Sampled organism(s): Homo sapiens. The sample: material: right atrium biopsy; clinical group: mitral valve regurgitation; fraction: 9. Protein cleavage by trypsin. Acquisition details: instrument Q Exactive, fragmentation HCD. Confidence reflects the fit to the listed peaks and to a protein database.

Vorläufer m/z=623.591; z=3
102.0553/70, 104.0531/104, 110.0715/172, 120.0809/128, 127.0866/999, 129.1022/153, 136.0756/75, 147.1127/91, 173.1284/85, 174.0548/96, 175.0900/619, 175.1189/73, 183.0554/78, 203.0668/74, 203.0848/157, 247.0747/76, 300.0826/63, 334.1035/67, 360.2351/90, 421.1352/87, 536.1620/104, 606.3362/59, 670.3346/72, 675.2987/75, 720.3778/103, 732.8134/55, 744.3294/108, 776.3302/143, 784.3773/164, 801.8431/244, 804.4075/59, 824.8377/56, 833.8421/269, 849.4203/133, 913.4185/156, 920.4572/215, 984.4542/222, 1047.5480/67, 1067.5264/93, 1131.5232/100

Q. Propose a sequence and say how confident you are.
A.
- AMDSDW[+31.9898]FAENYM[+15.9949]GRK (0.90)

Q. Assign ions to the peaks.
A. Imm-E = 102.0553, Imm-M = 104.0531, Imm-F = 120.0809, y1-18 = 129.1022, Imm-Y = 136.0756, y1 = 147.1127, a2 = 175.0900, int DS = 203.0668, b2 = 203.0848, int MD = 247.0747, int DW[+31.9898] = 334.1035, y3 = 360.2351, int SDW[+31.9898] = 421.1352, int DSDW[+31.9898] = 536.1620, y5-64 = 606.3362, y5 = 670.3346, y10^2 = 675.2987, y6-64 = 720.3778, y11^2 = 732.8134, y12-64^2 = 744.3294, y12^2 = 776.3302, y6 = 784.3773, y13-64^2 = 801.8431, y13-18^2 = 824.8377, y13^2 = 833.8421, y7-64 = 849.4203, y7 = 913.4185, y8-64 = 920.4572, y8 = 984.4542, y9-64 = 1067.5264, y9 = 1131.5232

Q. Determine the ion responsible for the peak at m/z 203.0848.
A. The peak at m/z 203.0848 is b2: the first 2 residues (AM), charge 1+.

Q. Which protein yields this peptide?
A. Trifunctional enzyme subunit beta, mitochondrial (HADHB, P55084), residues 392 to 406.

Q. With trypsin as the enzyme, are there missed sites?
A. 1 left uncut: after R14.